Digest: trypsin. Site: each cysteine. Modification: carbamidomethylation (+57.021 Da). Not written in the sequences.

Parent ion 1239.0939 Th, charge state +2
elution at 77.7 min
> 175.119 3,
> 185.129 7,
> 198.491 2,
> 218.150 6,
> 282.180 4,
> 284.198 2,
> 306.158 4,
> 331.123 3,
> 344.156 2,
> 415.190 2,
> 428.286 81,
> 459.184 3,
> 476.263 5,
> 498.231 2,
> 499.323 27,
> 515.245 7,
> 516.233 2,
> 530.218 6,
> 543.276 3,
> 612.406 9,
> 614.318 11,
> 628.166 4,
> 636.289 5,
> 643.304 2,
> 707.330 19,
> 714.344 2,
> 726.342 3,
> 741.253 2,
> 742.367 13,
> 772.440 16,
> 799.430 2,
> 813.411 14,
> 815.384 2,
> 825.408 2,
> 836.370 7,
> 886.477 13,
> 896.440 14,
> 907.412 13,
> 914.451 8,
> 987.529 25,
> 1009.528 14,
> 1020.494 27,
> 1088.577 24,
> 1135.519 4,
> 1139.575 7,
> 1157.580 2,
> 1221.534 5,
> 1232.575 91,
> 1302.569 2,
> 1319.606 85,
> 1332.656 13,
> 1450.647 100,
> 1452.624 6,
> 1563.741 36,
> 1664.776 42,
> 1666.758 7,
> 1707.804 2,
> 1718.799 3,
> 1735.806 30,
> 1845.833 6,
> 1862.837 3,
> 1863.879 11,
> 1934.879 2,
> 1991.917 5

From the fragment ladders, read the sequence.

From precursor m/z 1239.0939 and charge 2+, the neutral mass comes to 2476.173 Da.

y ladder from the C-terminus, baseline water + proton = 19.018:
y1 175.119: +156.101 = R
y2 306.158: +131.039 = M
y4 476.263: +170.105 = maybe A + V, or G + L/I; order not shown
y5 636.289: +160.026 = C(+57.02)
y6 707.330: +71.041 = A
y7 836.370: +129.040 = E
y8 907.412: +71.042 = A
y9 1020.494: +113.082 = L/I
y10 1135.519: +115.025 = D
y11 1232.575: +97.056 = P
y12 1319.606: +87.031 = S
y13 1450.647: +131.041 = M
y14 1563.741: +113.094 = L/I
y15 1664.776: +101.035 = T
y16 1735.806: +71.030 = A
y17 1863.879: +128.073 = Q
Mass difference, last y ion to MH+: 613.30 = a gap (residues unknown)

Beginning at a proton (1.007), read the b ions from the N-terminus:
b2 185.129: +184.122 = maybe A + L/I; order not shown
b3 284.198: +99.069 = V
b ion 543.276: +259.078 = a gap (residues unknown)
b ion 614.318: +71.042 = A
b ion 742.367: +128.049 = Q
b ion 813.411: +71.044 = A
b ion 914.451: +101.040 = T

Reading, N- to C-terminus: [184.122 Da]V[259.078 Da]AQATLMSPDLAEAC[170.105 Da]MR (unresolved stretches are given as masses). Mass does not tell L from I, so L stands for either.

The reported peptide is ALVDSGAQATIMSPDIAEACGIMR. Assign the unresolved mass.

AL accounts for the 184.122 gap (calc. 184.121).
DSG accounts for the 259.078 gap (calc. 259.080).
GI accounts for the 170.105 gap (calc. 170.106).
Whole peptide: calculated 2476.176 Da, measured 2476.173.

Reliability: very strong
Interpreted peaks: y13 = 1450.647, y11 = 1232.575, y12 = 1319.606, y15 = 1664.776, y14 = 1563.741, y16 = 1735.806, y9 = 1020.494, y6 = 707.330, b9 = 813.411, b11-18 = 1009.528, b10-18 = 896.440, y8 = 907.412, b8 = 742.367, y17 = 1863.879, b7 = 614.318, b10 = 914.451, y7 = 836.370, b2 = 185.129, y17-18 = 1845.833, y5 = 636.289, y4 = 476.263, y19 = 1991.917, y2 = 306.158, y10 = 1135.519, y1 = 175.119, int(DSGA) = 331.123, y16-17 = 1718.799, b6 = 543.276, y18 = 1934.879, b3 = 284.198, int(SGAQ) = 344.156, y12-17 = 1302.569